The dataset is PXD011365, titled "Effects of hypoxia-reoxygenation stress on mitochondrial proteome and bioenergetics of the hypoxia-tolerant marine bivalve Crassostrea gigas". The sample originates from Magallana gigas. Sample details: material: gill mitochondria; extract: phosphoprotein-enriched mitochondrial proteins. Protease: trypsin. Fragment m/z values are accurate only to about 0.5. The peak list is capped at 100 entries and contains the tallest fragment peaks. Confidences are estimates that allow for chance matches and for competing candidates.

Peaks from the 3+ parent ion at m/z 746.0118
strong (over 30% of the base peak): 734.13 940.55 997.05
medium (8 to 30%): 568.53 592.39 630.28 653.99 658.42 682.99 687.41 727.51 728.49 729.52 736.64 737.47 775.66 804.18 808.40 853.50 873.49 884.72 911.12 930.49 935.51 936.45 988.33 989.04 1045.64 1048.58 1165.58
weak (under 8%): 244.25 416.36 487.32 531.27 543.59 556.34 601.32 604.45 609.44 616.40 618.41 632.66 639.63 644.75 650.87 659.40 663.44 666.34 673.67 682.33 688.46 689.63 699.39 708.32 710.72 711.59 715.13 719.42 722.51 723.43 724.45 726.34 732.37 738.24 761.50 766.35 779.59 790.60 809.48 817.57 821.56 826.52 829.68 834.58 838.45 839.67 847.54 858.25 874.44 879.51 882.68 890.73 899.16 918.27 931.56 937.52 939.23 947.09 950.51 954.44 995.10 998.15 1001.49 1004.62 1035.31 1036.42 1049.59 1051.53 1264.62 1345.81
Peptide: QPVEMGTQNTDVDYDWIPK
Confidence: probable
Modified residues: none | Molecular formula: C98H146N24O34S | Error: -0.8 ppm | Matched intensity: 26% | Backbone bonds with an ion: 6 of 18
Fragment matches: y2 = 244.25; b11-H2O 2+ = 592.39; y5 = 658.42; y5 isotope = 659.40; b7-NH3 = 726.34; y6 = 821.56; y14 2+ = 826.52; b8-H2O = 853.50; y7 = 936.45; y7 isotope = 937.52; b16 2+ = 940.55; b17 2+ = 997.05; b18 2+ or y18-H2O 2+ = 1045.64